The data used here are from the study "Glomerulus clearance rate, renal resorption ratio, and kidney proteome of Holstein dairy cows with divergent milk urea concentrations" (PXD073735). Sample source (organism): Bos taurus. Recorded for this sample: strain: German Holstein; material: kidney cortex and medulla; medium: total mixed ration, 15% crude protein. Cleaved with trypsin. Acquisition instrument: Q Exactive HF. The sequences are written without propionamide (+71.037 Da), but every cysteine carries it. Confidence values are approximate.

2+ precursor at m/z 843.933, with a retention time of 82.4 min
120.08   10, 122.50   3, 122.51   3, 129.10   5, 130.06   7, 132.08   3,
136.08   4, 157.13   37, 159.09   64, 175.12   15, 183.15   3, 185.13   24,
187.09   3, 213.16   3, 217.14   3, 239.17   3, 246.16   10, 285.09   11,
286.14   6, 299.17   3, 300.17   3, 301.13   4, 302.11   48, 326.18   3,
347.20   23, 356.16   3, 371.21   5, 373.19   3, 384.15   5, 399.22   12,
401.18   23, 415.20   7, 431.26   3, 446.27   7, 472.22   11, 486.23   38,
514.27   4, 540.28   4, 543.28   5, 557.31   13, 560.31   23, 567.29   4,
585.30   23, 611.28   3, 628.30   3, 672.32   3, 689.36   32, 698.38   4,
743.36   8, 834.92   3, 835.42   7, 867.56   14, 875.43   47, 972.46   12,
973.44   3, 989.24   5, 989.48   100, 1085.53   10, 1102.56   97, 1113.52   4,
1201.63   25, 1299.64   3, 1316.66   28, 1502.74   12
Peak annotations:
157.13	a2
159.09	immonium W
175.12	y1
185.13	b2
213.16	int(VI)
246.16	y2
300.17	int(IW)
301.13	int(NW)
302.11	int(WN[+0.9840])
347.20	y3
371.21	b3
401.18	int(WN[+0.9840]V)
415.20	int(IWN[+0.9840])
446.27	y4
486.23	b4
514.27	int(IWN[+0.9840]V)
543.28	y5-NH3
557.31	a5
560.31	y5
567.29	b5-H2O
585.30	b5
689.36	y6
698.38	b6
743.36	y12-NH3^2+
834.92	p-H2O^2+
835.42	p-NH3^2+
875.43	y7
989.48	y8
1085.53	y9-NH3
1102.56	y9
1201.63	y10
1299.64	y11-NH3
1316.66	y11
1502.74	y12
Peptide: AIWN[+0.9840]VINWENVTAR (99%)
Calculated mass: 1685.8526 Da | Matched intensity: 83% | Bonds covered: 12 of 13 | Taxon: Bos taurus | Observed mass: 1685.851 Da